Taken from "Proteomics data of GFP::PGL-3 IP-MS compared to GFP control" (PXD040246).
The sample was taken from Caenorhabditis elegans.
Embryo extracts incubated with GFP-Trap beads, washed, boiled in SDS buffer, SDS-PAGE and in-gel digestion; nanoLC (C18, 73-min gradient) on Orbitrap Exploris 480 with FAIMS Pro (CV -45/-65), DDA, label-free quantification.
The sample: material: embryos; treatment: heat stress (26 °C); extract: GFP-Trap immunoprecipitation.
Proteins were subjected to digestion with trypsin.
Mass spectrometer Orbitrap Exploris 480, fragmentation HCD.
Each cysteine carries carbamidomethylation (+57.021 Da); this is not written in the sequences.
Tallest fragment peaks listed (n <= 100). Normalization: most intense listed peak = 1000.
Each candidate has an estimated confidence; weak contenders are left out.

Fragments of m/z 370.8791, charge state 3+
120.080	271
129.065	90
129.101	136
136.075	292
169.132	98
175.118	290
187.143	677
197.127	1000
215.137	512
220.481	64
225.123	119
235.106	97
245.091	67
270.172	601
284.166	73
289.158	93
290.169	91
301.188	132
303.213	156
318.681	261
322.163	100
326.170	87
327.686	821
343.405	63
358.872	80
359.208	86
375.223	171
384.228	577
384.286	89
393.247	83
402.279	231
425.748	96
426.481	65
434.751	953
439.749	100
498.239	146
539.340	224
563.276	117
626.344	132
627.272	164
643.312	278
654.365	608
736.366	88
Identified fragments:
y1 +R	175.118
y2 +K	303.213
y3 +V	402.279
y4 +H	539.340
y4++	270.172
y5 +D	654.365
y5++	327.686
y6++ +I	384.228
y7++ +T	434.751
y7+++	290.169
y5-H2O++	318.681
y6-H2O++	375.223
y7-H2O++	425.748
b2-H2O	225.123
b3-H2O	326.170
a2	215.137
Candidate sequences:
#1 ELTIDHVKR (secure, 99%)
PTMs: none; Formula: C48H83N15O15; Error: -3.4 ppm; Cleavages seen: 7 of 8; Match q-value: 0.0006; Taxon: Caenorhabditis elegans